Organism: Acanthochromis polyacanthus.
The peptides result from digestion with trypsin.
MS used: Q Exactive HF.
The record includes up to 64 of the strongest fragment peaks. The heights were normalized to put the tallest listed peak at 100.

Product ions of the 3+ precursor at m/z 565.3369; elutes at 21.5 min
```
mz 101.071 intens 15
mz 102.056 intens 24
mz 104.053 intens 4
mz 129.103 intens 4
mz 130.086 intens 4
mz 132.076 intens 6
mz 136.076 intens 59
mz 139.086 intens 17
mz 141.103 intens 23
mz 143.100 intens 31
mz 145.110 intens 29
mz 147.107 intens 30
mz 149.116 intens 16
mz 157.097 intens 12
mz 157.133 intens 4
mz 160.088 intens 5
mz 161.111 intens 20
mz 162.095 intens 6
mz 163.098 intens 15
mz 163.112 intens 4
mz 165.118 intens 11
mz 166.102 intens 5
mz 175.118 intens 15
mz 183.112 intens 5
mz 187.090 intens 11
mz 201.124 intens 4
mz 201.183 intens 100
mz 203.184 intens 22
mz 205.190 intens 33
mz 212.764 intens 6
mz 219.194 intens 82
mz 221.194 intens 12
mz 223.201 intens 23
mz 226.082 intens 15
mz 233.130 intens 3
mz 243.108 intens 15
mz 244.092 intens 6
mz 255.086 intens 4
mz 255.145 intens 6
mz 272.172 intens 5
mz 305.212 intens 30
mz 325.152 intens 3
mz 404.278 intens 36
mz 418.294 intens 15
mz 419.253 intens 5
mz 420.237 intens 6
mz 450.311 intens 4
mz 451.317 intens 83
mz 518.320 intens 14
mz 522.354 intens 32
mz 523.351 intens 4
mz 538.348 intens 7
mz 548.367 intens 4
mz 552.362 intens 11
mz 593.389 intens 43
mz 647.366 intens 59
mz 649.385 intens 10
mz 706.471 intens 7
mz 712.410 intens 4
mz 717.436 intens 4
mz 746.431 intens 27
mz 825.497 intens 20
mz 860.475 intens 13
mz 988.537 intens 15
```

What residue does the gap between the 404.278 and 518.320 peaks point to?
Subtraction gives 114.042, which matches the residue mass of asparagine (N) (114.043).

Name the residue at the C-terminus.
It is lysine (K).

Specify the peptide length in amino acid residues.
Its length is 10 residues.

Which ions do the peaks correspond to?
y1 451.317, y2 522.354, y3 593.389, y4 706.471, b1 404.278, b2 518.320, b3 647.366, b4 746.431, b5 860.475, b6 988.537, imm Q 101.071, imm E 102.056, intact tag 305.212

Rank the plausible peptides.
{"(+304.21)-VNEVNQLAAK(+304.21)": 0.99}